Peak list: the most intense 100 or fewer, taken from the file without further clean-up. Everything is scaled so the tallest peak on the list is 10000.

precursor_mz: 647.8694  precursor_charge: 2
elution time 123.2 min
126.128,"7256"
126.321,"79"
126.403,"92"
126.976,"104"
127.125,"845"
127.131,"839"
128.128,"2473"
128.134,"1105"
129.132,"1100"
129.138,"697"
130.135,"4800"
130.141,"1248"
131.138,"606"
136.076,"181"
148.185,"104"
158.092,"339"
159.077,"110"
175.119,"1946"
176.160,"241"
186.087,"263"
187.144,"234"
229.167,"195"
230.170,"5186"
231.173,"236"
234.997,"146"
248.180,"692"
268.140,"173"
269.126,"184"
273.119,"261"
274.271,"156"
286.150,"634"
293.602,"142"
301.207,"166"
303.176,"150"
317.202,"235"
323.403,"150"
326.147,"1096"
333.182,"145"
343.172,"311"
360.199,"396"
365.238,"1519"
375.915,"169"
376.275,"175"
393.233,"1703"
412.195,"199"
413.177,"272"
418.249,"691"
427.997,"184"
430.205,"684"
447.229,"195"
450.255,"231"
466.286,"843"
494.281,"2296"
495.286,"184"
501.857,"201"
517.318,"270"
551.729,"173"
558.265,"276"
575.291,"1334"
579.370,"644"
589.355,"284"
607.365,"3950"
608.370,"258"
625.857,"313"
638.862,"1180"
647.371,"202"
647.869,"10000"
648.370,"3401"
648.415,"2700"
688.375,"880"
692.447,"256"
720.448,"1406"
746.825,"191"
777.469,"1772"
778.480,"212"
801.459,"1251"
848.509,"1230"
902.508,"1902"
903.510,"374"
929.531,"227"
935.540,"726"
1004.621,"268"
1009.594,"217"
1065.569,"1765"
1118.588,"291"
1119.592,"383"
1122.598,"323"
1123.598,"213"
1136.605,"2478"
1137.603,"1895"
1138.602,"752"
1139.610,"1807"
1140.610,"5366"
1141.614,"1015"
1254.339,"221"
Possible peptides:
  (+229.16)-YTLIGASGQR [99%]
Calculated mass: 1293.7244 Da; Backbone bonds with an ion: 9 of 9; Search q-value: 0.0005; Taxon: Homo sapiens; Observed mass: 1293.724 Da; Termini: one end was not made by the enzyme; Order taken from the database: none
Interpreted peaks: 126.128 [tag reporter], 127.125 [tag reporter], 127.131 [tag reporter], 128.128 [tag reporter], 128.134 [tag reporter], 129.132 [tag reporter], 129.138 [tag reporter], 130.135 [tag reporter], 130.141 [tag reporter], 131.138 [tag reporter], 136.076 [imm Y], 158.092 [y1-NH3], 159.077 [int(AS)], 175.119 [y1], 186.087 [int(GQ)], 230.170 [cleaved tag], 231.173 [cleaved tag M+1], 273.119 [int(SGQ)], 286.150 [y2-NH3], 303.176 [y2], 343.172 [y3-NH3], 360.199 [y3], 365.238 [a1], 393.233 [b1], 430.205 [y4-NH3], 447.229 [y4], 466.286 [a2], 494.281 [b2], 495.286 [b2 M+1], 558.265 [y6-NH3], 575.291 [y6], 579.370 [a3], 589.355 [b3-H2O], 607.365 [b3], 608.370 [b3 M+1], 638.862 [precursor-H2O^2+], 647.869 [precursor^2+], 648.370 [precursor^2+ M+1], 688.375 [y7], 720.448 [b4], 777.469 [b5], 801.459 [y8], 848.509 [b6], 902.508 [y9], 903.510 [y9 M+1], 935.540 [b7]

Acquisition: The analysed material came from Homo sapiens. Recorded for this sample: material: lung tissue; clinical group: never-smoker lung adenocarcinoma without EGFR or ALK alteration; extract: tryptic peptides, high-pH reversed-phase fraction, global proteome; fraction: 12. The digestion used trypsin. MS/MS on Q Exactive, fragmentation by HCD.